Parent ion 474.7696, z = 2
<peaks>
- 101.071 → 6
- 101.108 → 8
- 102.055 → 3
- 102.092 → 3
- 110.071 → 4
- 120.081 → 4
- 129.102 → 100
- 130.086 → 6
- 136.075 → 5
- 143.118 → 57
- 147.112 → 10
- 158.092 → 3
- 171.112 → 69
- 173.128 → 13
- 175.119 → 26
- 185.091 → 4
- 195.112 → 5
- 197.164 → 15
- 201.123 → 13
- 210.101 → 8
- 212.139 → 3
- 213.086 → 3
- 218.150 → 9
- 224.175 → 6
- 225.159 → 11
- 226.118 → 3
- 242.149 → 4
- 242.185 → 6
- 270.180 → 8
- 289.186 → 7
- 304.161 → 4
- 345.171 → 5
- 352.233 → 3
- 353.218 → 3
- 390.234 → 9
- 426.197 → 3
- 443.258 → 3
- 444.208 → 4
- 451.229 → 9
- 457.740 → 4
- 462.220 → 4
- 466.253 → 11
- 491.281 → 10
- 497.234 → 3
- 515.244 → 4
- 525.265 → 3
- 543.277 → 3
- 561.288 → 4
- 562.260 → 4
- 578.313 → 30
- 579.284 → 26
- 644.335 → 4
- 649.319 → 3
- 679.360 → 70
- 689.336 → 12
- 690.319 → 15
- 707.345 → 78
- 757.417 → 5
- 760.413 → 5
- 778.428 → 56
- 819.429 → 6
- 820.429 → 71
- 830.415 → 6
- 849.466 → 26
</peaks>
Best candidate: VAVTSTTAAK (prob. 0.99)
Modified residues: none
Formula: C40H73N11O15
Calculated monoisotopic mass: 947.5288 Da
From protein: dihydropyrimidinase (LOC116307765, A0A6P8JAU8)
Stretches of unproven order: none
Matched peaks: 101.108 = Imm-K, 129.102 = y1-H2O, 130.086 = y1-NH3, 143.118 = a2, 147.112 = y1, 171.112 = b2, 201.123 = y2-NH3, 218.150 = y2, 242.185 = a3, 270.180 = b3, 289.186 = y3, 353.218 = b4-H2O, 390.234 = y4, 466.253 = prec-NH3 2+, 491.281 = y5, 561.288 = y6-NH3, 578.313 = y6, 679.360 = y7, 760.413 = y8-H2O, 778.428 = y8, 849.466 = y9
Likely also present: KLQQFER, 2+, precursor 474.77. Ions: 175.119 = y1, 304.161 = y2, 451.229 = y3, 579.284 = y4, 707.345 = y5, 820.429 = y6

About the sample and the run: The sample is from Actinia fragacea. Digestion: trypsin. Instrument for these spectra: Q Exactive HF.